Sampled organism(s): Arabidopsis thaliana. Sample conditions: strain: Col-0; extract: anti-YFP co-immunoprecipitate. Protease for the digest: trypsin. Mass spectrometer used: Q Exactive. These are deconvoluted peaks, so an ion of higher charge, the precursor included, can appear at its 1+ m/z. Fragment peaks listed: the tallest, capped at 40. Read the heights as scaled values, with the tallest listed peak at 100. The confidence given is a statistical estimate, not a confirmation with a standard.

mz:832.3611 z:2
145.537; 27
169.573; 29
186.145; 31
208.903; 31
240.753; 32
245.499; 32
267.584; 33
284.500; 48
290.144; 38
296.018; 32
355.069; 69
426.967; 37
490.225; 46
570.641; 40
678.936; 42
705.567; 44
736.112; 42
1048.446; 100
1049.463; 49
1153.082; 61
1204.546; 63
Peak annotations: 290.144 is y2; 490.225 is y4; 1048.446 is y9; 1204.546 is y11
ID: SGSNNGVDTNLDAEDR
Estimated probability: 0.90
Modified residues: none
Molecular formula: C63H102N22O31
Matched intensity: 27%
Backbone bonds with an ion: 4 of 15
Precursor neutral mass: 1662.708 Da